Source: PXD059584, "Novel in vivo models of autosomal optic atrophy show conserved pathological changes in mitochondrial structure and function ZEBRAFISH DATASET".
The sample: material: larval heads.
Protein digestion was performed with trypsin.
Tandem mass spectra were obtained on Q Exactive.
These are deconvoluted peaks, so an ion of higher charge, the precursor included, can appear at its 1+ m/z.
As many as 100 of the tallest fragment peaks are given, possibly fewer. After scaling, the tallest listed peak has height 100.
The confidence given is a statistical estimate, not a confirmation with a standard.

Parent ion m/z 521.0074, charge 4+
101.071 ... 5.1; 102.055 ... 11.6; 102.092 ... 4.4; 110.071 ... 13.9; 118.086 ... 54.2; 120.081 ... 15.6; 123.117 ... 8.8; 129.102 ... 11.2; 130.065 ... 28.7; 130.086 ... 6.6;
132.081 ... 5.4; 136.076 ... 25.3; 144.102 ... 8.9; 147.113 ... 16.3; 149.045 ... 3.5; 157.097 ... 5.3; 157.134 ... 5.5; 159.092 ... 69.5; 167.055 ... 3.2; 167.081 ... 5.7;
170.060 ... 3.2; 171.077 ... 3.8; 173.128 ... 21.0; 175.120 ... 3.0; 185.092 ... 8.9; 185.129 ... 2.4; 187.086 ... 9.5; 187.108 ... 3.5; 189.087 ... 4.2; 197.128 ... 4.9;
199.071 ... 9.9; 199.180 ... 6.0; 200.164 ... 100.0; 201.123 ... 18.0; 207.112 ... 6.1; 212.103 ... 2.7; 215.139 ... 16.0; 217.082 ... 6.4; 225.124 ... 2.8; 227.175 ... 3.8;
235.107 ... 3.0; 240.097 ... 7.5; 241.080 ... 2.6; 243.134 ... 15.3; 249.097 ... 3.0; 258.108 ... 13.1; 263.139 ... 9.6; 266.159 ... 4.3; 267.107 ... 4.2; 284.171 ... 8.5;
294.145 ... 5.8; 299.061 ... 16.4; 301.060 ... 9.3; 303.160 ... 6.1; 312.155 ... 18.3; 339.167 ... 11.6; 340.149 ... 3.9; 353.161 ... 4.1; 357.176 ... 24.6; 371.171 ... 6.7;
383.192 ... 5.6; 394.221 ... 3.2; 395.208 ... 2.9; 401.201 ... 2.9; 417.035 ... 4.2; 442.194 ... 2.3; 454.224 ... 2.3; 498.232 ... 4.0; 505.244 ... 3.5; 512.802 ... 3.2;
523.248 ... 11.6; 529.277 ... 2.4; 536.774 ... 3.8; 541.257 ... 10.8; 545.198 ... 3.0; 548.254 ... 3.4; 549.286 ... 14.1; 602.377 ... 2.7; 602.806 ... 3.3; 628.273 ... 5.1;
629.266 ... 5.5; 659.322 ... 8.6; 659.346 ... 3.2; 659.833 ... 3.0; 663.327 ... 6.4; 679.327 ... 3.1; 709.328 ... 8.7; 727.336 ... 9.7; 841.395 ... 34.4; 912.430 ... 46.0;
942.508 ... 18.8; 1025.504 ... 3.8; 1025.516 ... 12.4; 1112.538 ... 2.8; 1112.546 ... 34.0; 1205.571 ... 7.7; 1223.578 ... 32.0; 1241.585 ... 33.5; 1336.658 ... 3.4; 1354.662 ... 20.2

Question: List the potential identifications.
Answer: QEVPSWLESLAYEHQHK (prob. 0.99)

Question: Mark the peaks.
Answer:
  101.071 a1
  102.055 Imm-E
  110.071 Imm-H
  129.102 y1-H2O
  130.086 y1-NH3
  136.076 Imm-Y
  147.113 y1
  157.097 internal PS-CO
  157.134 internal LA-CO
  159.092 Imm-W
  167.081 internal PS-H2O
  173.128 internal SL-CO
  185.092 internal PS
  185.129 internal LA
  189.087 internal ES-CO
  197.128 internal VP
  199.071 internal ES-H2O
  201.123 internal SL
  207.112 internal AY-CO
  215.139 internal LE-CO
  217.082 internal ES
  225.124 internal LE-H2O
  235.107 internal AY
  240.097 b2-H2O
  241.080 b2-NH3
  243.134 internal LE
  249.097 internal EH-H2O
  258.108 b2
  266.159 y2-H2O
  267.107 internal EH
  284.171 y2
  339.167 b3-H2O
  340.149 b3-NH3
  353.161 internal PSW-H2O
  357.176 b3
  371.171 internal PSW
  394.221 y3-H2O
  395.208 y3-NH3
  401.201 internal ESLA
  454.224 b4
  523.248 b5-H2O
  541.257 b5
  548.254 y9-NH3^2+
  549.286 y4
  709.328 b6-H2O
  727.336 b6
  841.395 y6
  912.430 y7
  1025.516 y8
  1112.546 y9
  1223.578 b11-NH3
  1241.585 y10
  1336.658 y11-H2O
  1354.662 y11

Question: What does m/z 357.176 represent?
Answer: m/z 357.176, ion b3, the first 3 residues (QEV), charge 1+.

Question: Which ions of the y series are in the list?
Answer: y1, y2, y4, y6, y7, y8, y9, y10 and y11.

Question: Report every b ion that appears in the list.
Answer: b2, b3, b4, b5 and b6.